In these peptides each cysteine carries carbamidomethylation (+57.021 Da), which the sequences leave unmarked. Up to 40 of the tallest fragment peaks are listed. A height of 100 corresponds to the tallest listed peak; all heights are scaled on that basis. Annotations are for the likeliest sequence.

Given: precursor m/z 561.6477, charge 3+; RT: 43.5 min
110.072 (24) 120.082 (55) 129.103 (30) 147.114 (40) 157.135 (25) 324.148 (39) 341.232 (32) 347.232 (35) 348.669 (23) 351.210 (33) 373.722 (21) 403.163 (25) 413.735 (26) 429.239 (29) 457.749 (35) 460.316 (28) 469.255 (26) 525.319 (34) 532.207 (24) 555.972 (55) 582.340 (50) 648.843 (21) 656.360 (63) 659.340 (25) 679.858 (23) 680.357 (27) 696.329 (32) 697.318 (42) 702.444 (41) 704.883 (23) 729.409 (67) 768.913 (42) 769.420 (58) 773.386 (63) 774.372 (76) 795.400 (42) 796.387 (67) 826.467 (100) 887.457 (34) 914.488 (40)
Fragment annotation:
110.07	Imm-H
120.08	Imm-F
129.10	y1-H2O
147.11	y1
157.14	a2
341.23	b3
413.74	y7^2
429.24	b8^2
457.75	b9^2
469.26	y8-NH3^2
525.32	y4
555.97	parent-NH3^3
582.34	b6
656.36	y5
704.88	b13^2
729.41	b7
768.91	b14^2
769.42	b14^2+i
826.47	y7
914.49	b9
Likeliest peptide: AIRPGSFQGLMHLQK
P(correct): 99%
Theoretical neutral mass: 1681.9086 Da; Error: +7.5 ppm; Intensity explained: 54%; Backbone bonds with an ion: 9 of 14; From protein: Leucine-rich repeat-containing protein 4C (LRRC4C, Q9HCJ2); Order not fixed by the main ion series: A1-R3, P4-S6, H12-L13

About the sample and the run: The sample under study is from Homo sapiens. Fragmentation technique: HCD.